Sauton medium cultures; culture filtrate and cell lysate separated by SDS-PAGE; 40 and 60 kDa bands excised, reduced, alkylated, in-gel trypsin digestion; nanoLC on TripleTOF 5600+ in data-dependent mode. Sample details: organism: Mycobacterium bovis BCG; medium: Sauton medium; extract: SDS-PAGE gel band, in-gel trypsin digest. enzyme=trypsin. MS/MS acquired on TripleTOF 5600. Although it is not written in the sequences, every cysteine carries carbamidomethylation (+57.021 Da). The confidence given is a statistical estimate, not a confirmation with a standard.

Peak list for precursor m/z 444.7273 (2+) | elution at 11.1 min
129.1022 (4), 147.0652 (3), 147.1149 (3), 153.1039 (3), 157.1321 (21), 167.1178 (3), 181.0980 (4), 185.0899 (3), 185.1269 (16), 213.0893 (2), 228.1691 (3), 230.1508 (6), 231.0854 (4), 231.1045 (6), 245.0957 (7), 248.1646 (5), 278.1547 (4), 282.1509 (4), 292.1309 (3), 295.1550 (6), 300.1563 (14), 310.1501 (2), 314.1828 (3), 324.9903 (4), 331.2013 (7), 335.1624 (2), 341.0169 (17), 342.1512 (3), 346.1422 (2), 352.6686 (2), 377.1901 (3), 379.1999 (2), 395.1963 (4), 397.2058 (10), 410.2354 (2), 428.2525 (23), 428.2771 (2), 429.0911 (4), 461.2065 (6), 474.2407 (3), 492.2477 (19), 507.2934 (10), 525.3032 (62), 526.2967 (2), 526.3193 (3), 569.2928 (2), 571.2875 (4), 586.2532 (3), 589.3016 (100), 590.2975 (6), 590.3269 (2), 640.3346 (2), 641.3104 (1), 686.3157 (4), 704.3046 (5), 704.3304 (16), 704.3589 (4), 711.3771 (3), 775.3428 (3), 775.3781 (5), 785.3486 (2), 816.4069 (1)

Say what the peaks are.
129.1022 → y1-H2O
147.1149 → y1
157.1321 → a2
167.1178 → b2-H2O
185.0899 → internal DP-CO
185.1269 → b2
213.0893 → internal DP
230.1508 → y2-H2O
245.0957 → internal PM(+15.99)
248.1646 → y2
282.1509 → b3-H2O
295.1550 → y5²⁺
300.1563 → b3
331.2013 → y3-CH4SO
342.1512 → internal PPM(+15.99)
346.1422 → internal PM(+15.99)T
352.6686 → y6²⁺
377.1901 → y3-H2O
379.1999 → b4-H2O
395.1963 → y3
397.2058 → b4
428.2525 → y4-CH4SO
474.2407 → y4-H2O
492.2477 → y4
525.3032 → y5-CH4SO
571.2875 → y5-H2O
589.3016 → y5
590.2975 → y5 isotope
640.3346 → y6-CH4SO
641.3104 → b6
686.3157 → y6-H2O
704.3304 → y6
711.3771 → y7-CH4SO
775.3781 → y7

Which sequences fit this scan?
LADPPM(+15.99)TK - 99%

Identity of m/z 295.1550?
The ion at m/z 295.1550 is y5²⁺, corresponding to the last 5 residues (PPMTK), charge 2+.

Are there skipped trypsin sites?
It has none.